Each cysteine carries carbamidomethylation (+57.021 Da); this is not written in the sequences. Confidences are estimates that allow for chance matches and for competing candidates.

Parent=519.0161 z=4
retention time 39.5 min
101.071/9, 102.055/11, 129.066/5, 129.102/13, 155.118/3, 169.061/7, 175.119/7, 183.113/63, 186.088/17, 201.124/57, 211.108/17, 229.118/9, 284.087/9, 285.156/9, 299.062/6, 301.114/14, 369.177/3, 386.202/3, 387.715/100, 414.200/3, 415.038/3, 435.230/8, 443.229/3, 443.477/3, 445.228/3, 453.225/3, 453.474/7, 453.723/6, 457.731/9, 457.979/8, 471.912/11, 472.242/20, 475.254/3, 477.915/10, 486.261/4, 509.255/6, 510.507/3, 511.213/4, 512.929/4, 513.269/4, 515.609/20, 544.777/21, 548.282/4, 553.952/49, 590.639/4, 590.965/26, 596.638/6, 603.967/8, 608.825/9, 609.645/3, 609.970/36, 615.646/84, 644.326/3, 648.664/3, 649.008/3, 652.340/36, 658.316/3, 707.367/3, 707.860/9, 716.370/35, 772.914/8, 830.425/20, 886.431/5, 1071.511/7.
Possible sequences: {"EVGQDIQSKAQDTREAAAR": "99%"}
Mass error: +5.1 ppm
Intensity explained: 71%
Cleavages seen: 14 of 18
Order not fixed by the main ion series: T13-A17
Ions assigned:
101.071/9 immonium Q, 102.055/11 a1+, 129.066/5 unassigned, 129.102/13 unassigned, 155.118/3 unassigned, 169.061/7 unassigned, 175.119/7 y1+, 183.113/63 unassigned, 186.088/17 internal GQ, 201.124/57 a2+, 211.108/17 b2-H2O+, 229.118/9 b2+, 284.087/9 unassigned, 285.156/9 internal VGQ, 299.062/6 unassigned, 301.114/14 internal GQD, 369.177/3 unassigned, 386.202/3 a4+, 387.715/100 y7++, 414.200/3 b4+, 415.038/3 unassigned, 435.230/8 y12+++, 443.229/3 unassigned, 443.477/3 unassigned, 445.228/3 y8++, 453.225/3 unassigned, 453.474/7 unassigned, 453.723/6 unassigned, 457.731/9 unassigned, 457.979/8 unassigned, 471.912/11 unassigned, 472.242/20 unassigned, 475.254/3 unassigned, 477.915/10 y13+++, 486.261/4 unassigned, 509.255/6 y9++, 510.507/3 unassigned, 511.213/4 b5-H2O+, 512.929/4 unassigned, 513.269/4 unassigned, 515.609/20 y14+++, 544.777/21 y10++, 548.282/4 unassigned, 553.952/49 y15+++, 590.639/4 unassigned, 590.965/26 unassigned, 596.638/6 y16+++, 603.967/8 unassigned, 608.825/9 y11++, 609.645/3 unassigned, 609.970/36 b17+++, 615.646/84 y17+++, 644.326/3 unassigned, 648.664/3 y18+++, 649.008/3 unassigned, 652.340/36 y12++, 658.316/3 unassigned, 707.367/3 y13-H2O++, 707.860/9 y13-NH3++, 716.370/35 y13++, 772.914/8 y14++, 830.425/20 y15++, 886.431/5 unassigned, 1071.511/7 y10-NH3+.

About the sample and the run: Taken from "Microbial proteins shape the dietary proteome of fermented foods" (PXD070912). Sample details: material: tempeh; extract: SDS lysate, S-Trap tryptic peptides. Proteins were proteolysed with trypsin. Fragment spectra were generated by HCD and measured on Orbitrap Exploris 480.